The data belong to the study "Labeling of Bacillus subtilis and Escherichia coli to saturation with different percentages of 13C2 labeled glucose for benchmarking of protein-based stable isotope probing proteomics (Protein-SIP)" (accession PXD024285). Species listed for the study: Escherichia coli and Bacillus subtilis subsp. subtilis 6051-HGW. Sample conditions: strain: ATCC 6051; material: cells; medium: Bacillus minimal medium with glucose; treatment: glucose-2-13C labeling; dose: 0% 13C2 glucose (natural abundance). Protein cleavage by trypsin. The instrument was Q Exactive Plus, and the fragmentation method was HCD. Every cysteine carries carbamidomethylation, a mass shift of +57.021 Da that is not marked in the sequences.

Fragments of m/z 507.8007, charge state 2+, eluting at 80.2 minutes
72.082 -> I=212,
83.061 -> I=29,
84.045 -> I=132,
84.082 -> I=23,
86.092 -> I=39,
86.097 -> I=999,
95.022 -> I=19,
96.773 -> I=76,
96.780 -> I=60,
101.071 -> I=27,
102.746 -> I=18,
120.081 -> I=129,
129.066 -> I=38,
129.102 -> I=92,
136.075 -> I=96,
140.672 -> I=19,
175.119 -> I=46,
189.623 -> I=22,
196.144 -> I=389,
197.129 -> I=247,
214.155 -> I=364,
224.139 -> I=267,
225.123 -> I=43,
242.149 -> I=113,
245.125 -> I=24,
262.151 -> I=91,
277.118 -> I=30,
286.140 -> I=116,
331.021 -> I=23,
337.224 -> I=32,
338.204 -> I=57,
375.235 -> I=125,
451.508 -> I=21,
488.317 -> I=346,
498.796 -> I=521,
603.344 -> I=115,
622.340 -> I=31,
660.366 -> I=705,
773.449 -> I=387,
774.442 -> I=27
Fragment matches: 175.119 [y1 +R], 262.151 [y2 +S], 375.235 [y3 +L], 488.317 [y4 +I], 603.344 [y5 +D], 660.366 [y6 +G], 773.449 [y7 +I], 242.149 [b2 +QL], 245.125 [y2-NH3], 224.139 [b2-H2O], 225.123 [b2-NH3], 337.224 [b3-H2O], 338.204 [b3-NH3], 101.071 [a1], 214.155 [a2], 498.796 [precursor-H2O(2+)], 286.140 [IGD internal], 84.045 [Q-NH3 immonium], 86.097 [L/I immonium]
Peptide candidates:
- QLIGDILSR, probability 0.99
Formula: C44H79N13O14; Calculated mass: 1013.5869 Da; Precursor mass error: -0.1 ppm; Cleavages seen: 7 of 8; Species: Bacillus subtilis